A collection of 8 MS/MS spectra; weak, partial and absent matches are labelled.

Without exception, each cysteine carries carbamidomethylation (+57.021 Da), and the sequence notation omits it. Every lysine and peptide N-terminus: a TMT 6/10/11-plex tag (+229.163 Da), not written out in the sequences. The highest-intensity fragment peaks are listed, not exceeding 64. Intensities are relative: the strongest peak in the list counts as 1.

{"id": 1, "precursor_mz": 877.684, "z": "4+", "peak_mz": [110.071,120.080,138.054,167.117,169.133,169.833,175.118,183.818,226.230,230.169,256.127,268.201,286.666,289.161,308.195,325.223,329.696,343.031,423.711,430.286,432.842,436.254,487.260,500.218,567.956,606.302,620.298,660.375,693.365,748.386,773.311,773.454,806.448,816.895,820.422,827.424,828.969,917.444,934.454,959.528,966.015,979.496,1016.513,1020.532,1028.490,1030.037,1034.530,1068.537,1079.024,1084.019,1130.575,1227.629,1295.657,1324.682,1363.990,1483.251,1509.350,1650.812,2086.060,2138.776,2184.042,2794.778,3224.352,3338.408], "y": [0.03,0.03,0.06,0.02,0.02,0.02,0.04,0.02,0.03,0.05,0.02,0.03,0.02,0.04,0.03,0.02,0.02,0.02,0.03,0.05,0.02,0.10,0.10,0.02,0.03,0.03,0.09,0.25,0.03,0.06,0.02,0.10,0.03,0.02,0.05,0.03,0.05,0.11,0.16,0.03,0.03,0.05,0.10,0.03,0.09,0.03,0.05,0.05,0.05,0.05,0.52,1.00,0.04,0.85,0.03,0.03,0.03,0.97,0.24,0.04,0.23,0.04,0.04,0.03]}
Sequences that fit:
1. SLTEISTDFDRSS[+79.9663]PPLQPPPVNSLTTENR (very low)
2. SLTEIS[+79.9663]TDFDRSSPPLQPPPVNSLTTENR (very low)
3. SLTEIST[+79.9663]DFDRSSPPLQPPPVNSLTTENR (very low)
4. SLTEISTDFDRS[+79.9663]SPPLQPPPVNSLTTENR (very low)
Taxon: Homo sapiens
What each peak is (top candidate): 120.080 -> imm(F) | 175.118 -> y1 | 230.169 -> tag ion | 289.161 -> y2 | 308.195 -> PPL internal | 430.286 -> b2 | 436.254 -> PPLQ internal | 620.298 -> y5 | 660.375 -> b4 | 773.454 -> b5 | 934.454 -> y8 | 979.496 -> b16-H3PO4++ | 1028.490 -> b16++ | 1130.575 -> y10 | 1227.629 -> y11 | 1295.657 -> b22-H3PO4++ | 1324.682 -> y12 | 1650.812 -> b13-H3PO4 | 2086.060 -> b17-H3PO4 | 2184.042 -> b17

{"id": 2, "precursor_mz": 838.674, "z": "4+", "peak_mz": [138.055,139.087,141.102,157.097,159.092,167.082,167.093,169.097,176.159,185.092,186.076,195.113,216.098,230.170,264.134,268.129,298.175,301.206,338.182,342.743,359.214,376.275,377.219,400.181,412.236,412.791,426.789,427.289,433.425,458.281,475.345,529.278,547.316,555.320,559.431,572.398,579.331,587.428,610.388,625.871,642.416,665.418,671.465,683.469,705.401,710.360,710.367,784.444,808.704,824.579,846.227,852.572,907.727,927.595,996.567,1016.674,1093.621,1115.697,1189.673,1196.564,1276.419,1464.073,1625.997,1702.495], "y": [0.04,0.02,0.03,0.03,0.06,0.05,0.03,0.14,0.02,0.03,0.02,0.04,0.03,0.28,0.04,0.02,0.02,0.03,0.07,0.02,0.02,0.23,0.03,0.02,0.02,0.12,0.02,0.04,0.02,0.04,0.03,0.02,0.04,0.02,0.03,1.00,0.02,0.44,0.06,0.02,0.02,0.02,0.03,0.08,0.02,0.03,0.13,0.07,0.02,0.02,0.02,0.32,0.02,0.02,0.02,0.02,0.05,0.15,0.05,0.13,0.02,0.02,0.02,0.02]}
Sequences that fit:
1. EVHDELEDLPSPPPPLS[+79.9663]PPPTTSPHK (low)
2. EVHDELEDLPS[+79.9663]PPPPLSPPPTTSPHK (low)
Taxon: Homo sapiens
What each peak is (top candidate): 230.170 -> tag ion | 298.175 -> b3++ | 359.214 -> b1 | 376.275 -> y1 | 458.281 -> b2 | 547.316 -> y8++ | 610.388 -> y3 | 710.367 -> b4 | 996.567 -> y7 | 1093.621 -> y8 | 1196.564 -> b8

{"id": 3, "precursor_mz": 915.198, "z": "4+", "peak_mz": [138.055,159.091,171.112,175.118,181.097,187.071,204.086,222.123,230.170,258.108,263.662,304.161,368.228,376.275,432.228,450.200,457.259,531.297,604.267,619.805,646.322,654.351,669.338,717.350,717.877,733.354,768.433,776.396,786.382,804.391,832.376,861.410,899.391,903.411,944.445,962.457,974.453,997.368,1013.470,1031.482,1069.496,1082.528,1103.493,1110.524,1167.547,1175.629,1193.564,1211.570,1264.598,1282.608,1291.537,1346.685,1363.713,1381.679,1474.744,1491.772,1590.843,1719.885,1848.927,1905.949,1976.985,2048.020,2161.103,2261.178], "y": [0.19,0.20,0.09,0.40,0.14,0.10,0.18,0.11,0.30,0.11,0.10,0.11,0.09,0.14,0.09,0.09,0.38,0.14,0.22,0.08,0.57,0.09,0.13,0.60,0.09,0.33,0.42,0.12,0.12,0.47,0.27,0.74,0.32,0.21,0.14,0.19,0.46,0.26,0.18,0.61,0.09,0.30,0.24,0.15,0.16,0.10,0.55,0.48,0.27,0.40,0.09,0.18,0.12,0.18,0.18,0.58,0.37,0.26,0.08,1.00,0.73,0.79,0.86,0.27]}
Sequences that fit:
1. DSVDSAGTS[+79.9663]PTAVLAAGEEVGAGGGPGGGRPGAGTPLR (fairly high)
Molecular formula: C146[13C]4H247N45[15N]O58P; Bonds covered: 19 of 37; Taxon: Homo sapiens
What each peak is: 171.112 -> AV internal | 175.118 -> y1 | 187.071 -> GE internal | 230.170 -> tag ion | 258.108 -> AGE internal | 368.228 -> y3-NH3 | 432.228 -> b2 | 531.297 -> b3 | 646.322 -> b4 | 654.351 -> y7-NH3 | 717.877 -> y17++ | 733.354 -> b5 | 768.433 -> y8 | 776.396 -> a6 | 786.382 -> b6-H2O | 804.391 -> b6 | 861.410 -> b7 | 944.445 -> b8-H2O | 962.457 -> b8 | 1031.482 -> b9-H3PO4 | 1175.629 -> y13-NH3 | 1346.685 -> y16-NH3 | 1363.713 -> y16 | 1474.744 -> y18-NH3 | 1491.772 -> y18 | 1590.843 -> y19 | 1719.885 -> y20 | 1848.927 -> y21 | 1905.949 -> y22 | 1976.985 -> y23 | 2048.020 -> y24 | 2161.103 -> y25

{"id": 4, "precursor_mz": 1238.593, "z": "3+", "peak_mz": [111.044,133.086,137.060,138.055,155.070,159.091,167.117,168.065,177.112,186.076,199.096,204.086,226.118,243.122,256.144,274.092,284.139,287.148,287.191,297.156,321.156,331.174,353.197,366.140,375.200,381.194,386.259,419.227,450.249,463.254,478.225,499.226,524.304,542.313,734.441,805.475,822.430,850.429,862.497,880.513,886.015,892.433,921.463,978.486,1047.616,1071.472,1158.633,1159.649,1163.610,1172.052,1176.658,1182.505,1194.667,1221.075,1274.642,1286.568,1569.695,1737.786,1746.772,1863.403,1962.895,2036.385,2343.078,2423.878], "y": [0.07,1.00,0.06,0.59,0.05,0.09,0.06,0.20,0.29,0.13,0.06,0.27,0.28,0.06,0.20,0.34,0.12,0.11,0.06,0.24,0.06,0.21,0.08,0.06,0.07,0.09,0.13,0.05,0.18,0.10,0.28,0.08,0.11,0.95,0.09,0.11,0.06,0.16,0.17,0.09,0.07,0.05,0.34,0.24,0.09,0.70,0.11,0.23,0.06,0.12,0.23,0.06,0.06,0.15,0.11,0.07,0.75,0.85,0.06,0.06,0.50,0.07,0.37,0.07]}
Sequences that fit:
1. GVSS[+79.9663]PIAGPAQPPPWPQPAPWSQPAFYDSSER (medium)
2. GVS[+79.9663]SPIAGPAQPPPWPQPAPWSQPAFYDSSER (very low)
Taxon: Homo sapiens
What each peak is (top candidate): 159.091 -> imm(W) | 226.118 -> QP internal | 256.144 -> PW-CO internal | 284.139 -> PW internal | 287.191 -> b1 | 297.156 -> PAQ internal | 381.194 -> PPW internal | 386.259 -> b2 | 478.225 -> y4 | 499.226 -> PWSQ internal | 542.313 -> b4-H3PO4 | 822.430 -> a6 | 850.429 -> b6 | 880.513 -> b8-H3PO4 | 921.463 -> b7 | 978.486 -> b8 | 1071.472 -> y9 | 1172.052 -> y20++ | 1176.658 -> b11-H3PO4 | 1182.505 -> y10-NH3 | 1274.642 -> b11 | 1286.568 -> y11 | 1569.695 -> y13 | 1737.786 -> y15 | 1962.895 -> y17 | 2343.078 -> y20

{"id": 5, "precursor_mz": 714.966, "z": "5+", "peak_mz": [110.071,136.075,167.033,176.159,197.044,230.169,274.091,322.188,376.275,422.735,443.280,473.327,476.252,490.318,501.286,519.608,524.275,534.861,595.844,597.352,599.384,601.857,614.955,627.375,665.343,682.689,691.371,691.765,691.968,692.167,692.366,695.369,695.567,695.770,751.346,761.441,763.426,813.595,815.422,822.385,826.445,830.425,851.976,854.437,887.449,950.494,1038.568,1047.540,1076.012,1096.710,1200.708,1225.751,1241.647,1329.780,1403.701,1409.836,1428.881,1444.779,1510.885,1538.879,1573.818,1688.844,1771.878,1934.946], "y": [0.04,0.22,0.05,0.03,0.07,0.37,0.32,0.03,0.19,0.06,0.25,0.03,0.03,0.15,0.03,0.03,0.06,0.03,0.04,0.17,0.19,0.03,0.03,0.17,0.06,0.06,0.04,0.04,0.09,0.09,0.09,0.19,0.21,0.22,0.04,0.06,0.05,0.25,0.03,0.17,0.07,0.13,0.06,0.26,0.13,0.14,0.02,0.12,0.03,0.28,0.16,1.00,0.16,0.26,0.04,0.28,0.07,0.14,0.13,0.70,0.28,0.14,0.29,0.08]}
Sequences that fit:
1. LLKPGEEPSEYT[+79.9663]DEEDTKDHNK (fairly high)
Molecular formula: C141[13C]16H249N32[15N]4O55P; Bonds covered: 12 of 21; Taxon: Homo sapiens
What each peak is: 110.071 -> imm(H) | 136.075 -> imm(Y) | 230.169 -> tag ion | 376.275 -> y1 | 490.318 -> y2 | 627.375 -> y3 | 695.369 -> prec-H3PO4^5 | 695.567 -> prec-H3PO4^5 M+1 | 695.770 -> prec-H3PO4^5 M+2 | 813.595 -> b3 | 1076.012 -> y14-H3PO4++ | 1096.710 -> b6 | 1200.708 -> y6 | 1225.751 -> b7 | 1409.836 -> b9 | 1444.779 -> y8 | 1510.885 -> a10 | 1538.879 -> b10 | 1573.818 -> y9 | 1688.844 -> y10 | 1771.878 -> y11-H3PO4 | 1934.946 -> y12-H3PO4

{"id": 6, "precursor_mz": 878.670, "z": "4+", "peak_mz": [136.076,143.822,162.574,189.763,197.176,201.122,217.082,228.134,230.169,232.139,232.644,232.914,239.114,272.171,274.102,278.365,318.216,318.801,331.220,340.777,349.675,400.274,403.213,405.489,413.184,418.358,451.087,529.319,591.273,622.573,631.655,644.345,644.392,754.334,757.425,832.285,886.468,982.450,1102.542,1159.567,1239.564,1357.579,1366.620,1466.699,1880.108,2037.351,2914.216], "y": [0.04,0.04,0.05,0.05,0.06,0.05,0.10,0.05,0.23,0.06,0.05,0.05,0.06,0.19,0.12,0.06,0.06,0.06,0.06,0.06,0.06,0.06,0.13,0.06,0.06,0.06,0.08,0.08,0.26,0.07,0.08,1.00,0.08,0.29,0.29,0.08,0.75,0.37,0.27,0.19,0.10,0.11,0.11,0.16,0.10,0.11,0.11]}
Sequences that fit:
1. VAEDLESEGLM[+15.9949]AEEVQAVQQQEVYGMMPR (fairly high)
Molecular formula: C145[13C]4H240N37[15N]O53S3; Bonds covered: 13 of 28; Taxon: Homo sapiens
What each peak is: 136.076 -> imm(Y) | 217.082 -> ES internal | 228.134 -> VQ internal | 230.169 -> tag ion | 272.171 -> y2 | 274.102 -> SEG internal | 400.274 -> b2 | 403.213 -> y3 | 529.319 -> b3 | 591.273 -> y5 | 644.345 -> b4 | 754.334 -> y6 | 757.425 -> b5 | 886.468 -> b6 | 982.450 -> y8 | 1102.542 -> b8 | 1159.567 -> b9 | 1366.620 -> y11

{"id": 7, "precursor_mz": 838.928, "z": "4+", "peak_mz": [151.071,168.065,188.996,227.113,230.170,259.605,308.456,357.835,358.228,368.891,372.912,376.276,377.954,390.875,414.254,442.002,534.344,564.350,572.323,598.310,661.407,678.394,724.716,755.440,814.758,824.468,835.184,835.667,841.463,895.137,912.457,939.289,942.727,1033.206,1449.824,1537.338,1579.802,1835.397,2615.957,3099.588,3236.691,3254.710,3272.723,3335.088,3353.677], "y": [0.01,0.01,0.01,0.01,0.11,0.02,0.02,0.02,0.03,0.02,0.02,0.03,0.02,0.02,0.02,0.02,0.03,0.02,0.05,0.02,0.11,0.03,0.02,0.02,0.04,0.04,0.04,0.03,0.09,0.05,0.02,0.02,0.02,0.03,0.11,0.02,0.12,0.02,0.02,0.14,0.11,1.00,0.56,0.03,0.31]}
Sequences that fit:
1. QVDLESNPQNRS[+79.9663]PESRPSVVYPSTK (low)
2. QVDLES[+79.9663]NPQNRSPESRPSVVYPSTK (very low)
3. QVDLESNPQNRSPES[+79.9663]RPSVVYPSTK (very low)
4. QVDLESNPQNRSPESRPS[+79.9663]VVYPSTK (very low)
Taxon: Homo sapiens
What each peak is (top candidate): 230.170 -> tag ion | 358.228 -> b1 | 376.276 -> y1 | 564.350 -> y3 | 572.323 -> b3 | 661.407 -> y4 | 824.468 -> y5 | 1449.824 -> y11 | 1579.802 -> b12-H3PO4

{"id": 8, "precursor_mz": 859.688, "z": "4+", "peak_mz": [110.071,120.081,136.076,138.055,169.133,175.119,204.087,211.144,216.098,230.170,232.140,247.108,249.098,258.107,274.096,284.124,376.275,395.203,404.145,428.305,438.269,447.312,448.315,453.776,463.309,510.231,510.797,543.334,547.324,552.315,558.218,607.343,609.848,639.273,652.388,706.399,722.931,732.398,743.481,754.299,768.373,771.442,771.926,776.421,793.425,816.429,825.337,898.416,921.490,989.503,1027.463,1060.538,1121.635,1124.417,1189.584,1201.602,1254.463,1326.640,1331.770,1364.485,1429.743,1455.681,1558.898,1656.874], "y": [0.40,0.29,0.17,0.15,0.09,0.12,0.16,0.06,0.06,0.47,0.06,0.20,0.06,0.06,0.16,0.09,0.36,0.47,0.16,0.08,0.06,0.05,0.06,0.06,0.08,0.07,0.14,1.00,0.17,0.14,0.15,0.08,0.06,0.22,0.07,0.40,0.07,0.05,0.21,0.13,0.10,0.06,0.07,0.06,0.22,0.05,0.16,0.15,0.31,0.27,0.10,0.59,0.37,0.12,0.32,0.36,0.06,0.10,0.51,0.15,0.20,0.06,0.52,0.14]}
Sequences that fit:
1. SKS[+79.9663]YNTPLLNPVQEHEAEGAAAGGTSIR (low)
2. S[+79.9663]KSYNTPLLNPVQEHEAEGAAAGGTSIR (low)
Taxon: Homo sapiens
What each peak is (top candidate): 110.071 -> imm(H) | 136.076 -> imm(Y) | 175.119 -> y1 | 211.144 -> PL internal | 216.098 -> NT internal | 230.170 -> tag ion | 258.107 -> QE internal | 438.269 -> PLLN internal | 453.776 -> b4-H3PO4++ | 510.797 -> b5-H3PO4++ | 609.848 -> b7-H3PO4++ | 722.931 -> b9-H3PO4++ | 732.398 -> y8 | 743.481 -> b3-H3PO4 | 771.926 -> b9++ | 816.429 -> b17+++ | 989.503 -> y11 | 1060.538 -> y12 | 1121.635 -> b6-H3PO4 | 1189.584 -> y13 | 1201.602 -> b6-H2O | 1326.640 -> y14 | 1331.770 -> b8-H3PO4 | 1429.743 -> b8 | 1455.681 -> y15 | 1558.898 -> b10-H3PO4 | 1656.874 -> b10

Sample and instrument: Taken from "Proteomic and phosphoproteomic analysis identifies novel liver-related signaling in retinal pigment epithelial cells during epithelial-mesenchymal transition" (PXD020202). Taxon: Homo sapiens. Digestion of the proteins employed trypsin. The measurements were made on Q Exactive. Note that fragments of known charge are reported as if singly charged.